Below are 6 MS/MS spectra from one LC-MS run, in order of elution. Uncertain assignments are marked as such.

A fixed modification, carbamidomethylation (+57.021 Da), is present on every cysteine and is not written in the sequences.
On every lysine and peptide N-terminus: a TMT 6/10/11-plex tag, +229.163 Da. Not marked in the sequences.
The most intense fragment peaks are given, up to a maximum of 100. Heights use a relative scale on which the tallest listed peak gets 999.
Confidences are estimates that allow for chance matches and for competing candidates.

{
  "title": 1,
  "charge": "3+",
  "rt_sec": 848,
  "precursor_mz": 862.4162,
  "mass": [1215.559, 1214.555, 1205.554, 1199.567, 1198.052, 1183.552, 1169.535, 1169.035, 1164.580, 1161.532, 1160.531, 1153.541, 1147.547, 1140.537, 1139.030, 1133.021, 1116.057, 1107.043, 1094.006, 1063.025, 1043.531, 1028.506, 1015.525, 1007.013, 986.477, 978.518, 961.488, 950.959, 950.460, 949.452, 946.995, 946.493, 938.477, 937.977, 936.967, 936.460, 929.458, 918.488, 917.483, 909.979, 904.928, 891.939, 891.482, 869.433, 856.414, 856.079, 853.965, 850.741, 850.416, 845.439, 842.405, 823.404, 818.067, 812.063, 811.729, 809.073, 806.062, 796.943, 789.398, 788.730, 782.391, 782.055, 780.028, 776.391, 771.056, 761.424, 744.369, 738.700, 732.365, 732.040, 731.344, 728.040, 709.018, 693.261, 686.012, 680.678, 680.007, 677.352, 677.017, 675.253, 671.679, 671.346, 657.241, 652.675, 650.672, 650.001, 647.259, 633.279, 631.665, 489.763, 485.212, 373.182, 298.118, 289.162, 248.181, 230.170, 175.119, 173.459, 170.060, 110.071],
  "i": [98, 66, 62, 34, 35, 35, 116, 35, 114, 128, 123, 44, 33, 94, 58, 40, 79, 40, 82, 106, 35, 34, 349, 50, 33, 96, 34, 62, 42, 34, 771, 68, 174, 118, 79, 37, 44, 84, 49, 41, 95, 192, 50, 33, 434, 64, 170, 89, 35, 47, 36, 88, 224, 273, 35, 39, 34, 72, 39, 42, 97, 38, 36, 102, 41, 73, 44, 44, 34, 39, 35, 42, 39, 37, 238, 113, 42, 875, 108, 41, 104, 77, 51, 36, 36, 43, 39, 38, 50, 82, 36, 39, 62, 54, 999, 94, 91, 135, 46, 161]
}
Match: unassigned

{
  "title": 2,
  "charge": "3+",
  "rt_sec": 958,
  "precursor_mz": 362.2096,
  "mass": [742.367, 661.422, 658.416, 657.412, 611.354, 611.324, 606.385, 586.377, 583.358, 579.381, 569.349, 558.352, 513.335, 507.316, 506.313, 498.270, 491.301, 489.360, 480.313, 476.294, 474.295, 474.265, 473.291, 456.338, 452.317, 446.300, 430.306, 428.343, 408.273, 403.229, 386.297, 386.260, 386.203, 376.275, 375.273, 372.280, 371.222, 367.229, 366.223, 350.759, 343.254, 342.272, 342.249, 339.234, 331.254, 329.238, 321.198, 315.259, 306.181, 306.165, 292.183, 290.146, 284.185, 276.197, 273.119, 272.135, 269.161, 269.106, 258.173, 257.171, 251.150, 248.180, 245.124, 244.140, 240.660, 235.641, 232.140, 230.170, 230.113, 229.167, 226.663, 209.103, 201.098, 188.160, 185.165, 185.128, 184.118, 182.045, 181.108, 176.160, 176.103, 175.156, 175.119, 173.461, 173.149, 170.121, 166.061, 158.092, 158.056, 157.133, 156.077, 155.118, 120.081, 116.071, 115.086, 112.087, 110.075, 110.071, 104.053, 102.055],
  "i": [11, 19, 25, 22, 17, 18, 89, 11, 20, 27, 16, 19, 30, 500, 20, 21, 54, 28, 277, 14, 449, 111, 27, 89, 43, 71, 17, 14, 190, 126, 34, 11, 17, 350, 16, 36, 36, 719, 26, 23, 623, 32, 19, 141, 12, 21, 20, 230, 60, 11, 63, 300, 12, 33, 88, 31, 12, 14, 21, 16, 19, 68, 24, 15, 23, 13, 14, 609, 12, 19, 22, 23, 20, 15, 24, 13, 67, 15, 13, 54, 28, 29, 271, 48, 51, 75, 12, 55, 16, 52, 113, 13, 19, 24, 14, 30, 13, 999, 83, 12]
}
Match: unknown

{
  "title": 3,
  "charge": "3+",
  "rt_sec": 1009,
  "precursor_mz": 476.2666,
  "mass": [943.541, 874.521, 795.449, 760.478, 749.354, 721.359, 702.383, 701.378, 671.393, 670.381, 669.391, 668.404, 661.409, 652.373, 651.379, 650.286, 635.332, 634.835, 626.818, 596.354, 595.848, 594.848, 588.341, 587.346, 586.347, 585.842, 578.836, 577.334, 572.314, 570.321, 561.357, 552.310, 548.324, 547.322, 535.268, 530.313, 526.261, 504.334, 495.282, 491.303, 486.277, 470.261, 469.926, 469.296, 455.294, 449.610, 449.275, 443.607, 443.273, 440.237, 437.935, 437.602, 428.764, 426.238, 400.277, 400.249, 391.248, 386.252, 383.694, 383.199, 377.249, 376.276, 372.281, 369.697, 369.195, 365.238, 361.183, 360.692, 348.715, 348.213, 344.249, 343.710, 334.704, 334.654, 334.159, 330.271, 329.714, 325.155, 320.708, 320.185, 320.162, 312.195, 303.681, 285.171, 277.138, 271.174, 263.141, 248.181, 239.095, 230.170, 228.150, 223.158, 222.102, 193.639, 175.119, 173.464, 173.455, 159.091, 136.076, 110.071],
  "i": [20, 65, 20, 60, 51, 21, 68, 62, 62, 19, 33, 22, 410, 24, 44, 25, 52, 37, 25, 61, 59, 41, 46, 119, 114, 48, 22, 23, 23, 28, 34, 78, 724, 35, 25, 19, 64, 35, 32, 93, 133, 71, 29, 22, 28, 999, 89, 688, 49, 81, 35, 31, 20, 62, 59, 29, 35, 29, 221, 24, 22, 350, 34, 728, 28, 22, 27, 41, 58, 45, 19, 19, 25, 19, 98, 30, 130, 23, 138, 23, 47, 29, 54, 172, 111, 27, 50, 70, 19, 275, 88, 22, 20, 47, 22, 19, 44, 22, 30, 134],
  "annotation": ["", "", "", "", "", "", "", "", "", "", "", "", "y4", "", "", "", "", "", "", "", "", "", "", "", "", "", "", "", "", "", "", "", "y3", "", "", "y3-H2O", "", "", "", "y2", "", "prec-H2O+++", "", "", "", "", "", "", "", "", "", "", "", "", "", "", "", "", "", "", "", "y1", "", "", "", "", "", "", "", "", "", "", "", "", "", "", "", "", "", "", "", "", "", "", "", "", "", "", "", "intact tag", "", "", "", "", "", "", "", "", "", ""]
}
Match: SSTSSSLGDK (very low)

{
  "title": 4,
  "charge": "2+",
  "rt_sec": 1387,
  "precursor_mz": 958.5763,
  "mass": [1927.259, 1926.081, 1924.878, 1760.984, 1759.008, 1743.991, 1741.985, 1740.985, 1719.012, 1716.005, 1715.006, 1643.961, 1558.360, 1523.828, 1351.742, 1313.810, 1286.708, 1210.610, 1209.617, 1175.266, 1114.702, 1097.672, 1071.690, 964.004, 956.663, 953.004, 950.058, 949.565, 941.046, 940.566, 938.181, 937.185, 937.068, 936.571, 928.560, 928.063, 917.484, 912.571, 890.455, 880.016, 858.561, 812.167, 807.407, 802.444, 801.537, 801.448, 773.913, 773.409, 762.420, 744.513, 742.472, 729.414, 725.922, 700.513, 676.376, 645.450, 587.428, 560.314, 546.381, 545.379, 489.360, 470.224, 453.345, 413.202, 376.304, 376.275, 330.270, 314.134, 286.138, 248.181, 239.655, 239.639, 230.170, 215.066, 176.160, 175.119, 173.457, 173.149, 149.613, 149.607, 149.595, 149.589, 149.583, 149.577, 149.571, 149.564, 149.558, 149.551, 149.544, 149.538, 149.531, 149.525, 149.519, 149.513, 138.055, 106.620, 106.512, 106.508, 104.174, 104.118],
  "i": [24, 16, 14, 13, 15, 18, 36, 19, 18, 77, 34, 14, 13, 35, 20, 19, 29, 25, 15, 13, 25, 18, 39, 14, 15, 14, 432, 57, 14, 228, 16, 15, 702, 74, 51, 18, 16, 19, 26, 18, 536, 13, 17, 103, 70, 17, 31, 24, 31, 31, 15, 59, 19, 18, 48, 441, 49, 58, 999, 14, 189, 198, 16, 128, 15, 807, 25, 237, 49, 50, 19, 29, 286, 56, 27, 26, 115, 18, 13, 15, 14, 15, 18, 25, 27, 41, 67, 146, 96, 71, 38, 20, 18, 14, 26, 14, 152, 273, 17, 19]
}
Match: no confident match

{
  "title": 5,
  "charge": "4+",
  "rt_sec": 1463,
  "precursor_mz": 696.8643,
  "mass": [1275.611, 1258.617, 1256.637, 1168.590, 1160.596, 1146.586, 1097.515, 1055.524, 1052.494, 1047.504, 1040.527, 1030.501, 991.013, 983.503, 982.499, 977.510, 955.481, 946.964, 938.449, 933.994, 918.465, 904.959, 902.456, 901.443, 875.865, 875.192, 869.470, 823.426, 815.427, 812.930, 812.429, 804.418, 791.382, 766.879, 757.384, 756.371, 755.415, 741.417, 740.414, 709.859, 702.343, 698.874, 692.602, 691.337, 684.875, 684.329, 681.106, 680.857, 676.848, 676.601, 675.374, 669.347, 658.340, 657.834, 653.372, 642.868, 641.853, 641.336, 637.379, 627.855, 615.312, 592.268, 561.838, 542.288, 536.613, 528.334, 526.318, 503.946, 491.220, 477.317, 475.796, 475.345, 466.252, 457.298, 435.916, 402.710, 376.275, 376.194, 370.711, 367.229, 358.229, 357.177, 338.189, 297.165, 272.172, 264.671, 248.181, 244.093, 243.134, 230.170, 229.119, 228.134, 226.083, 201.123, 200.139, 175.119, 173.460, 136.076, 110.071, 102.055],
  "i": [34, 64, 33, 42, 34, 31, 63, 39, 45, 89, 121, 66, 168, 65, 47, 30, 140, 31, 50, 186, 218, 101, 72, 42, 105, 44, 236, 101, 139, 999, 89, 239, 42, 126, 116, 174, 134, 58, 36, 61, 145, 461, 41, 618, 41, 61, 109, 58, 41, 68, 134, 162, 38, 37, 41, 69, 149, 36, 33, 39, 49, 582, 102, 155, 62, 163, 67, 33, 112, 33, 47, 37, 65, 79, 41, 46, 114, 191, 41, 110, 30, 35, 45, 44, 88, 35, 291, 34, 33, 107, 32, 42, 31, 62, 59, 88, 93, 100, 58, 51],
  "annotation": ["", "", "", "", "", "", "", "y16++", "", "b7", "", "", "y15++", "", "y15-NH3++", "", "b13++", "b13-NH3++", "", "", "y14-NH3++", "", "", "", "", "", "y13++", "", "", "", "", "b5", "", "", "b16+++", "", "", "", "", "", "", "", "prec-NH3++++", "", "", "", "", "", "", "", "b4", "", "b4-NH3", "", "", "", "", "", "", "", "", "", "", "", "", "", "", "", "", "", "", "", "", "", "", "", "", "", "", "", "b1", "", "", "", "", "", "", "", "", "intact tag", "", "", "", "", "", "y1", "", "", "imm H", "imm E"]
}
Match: QMVSEQDHSKGHSTQMARLR (low)

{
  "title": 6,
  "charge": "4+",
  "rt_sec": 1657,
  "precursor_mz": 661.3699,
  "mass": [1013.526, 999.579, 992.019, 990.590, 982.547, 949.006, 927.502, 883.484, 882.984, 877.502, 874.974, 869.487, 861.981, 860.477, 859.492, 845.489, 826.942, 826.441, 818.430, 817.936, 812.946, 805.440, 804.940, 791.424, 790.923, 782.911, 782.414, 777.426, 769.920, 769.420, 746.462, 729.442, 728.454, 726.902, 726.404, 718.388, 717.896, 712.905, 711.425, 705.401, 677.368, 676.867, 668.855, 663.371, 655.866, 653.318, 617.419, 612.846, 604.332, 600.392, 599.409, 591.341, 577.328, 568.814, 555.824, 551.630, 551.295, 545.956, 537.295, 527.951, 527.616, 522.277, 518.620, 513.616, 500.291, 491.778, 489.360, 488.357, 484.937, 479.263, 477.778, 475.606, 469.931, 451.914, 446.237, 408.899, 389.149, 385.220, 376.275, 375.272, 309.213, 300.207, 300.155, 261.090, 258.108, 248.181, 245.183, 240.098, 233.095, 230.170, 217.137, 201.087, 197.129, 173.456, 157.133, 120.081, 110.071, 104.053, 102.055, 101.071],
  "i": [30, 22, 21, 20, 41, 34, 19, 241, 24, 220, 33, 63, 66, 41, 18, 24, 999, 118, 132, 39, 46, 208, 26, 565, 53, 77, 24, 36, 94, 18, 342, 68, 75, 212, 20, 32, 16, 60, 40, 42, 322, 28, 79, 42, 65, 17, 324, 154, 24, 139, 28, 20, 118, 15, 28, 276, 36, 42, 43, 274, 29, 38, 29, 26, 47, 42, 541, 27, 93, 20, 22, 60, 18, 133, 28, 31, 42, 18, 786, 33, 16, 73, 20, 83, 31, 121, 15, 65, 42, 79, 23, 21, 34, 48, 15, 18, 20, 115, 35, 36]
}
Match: no reliable match

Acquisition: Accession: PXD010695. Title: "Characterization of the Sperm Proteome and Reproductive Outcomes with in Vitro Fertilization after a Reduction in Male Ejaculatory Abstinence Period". Organism of origin: Homo sapiens. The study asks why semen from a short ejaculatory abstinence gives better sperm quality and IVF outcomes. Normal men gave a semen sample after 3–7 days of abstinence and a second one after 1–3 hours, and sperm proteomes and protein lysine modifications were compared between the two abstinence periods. Recorded for this sample: material: sperm from semen; clinical group: normal. Enzyme used for proteolysis: trypsin. Tandem mass spectra were obtained on Orbitrap Fusion by means of HCD fragmentation.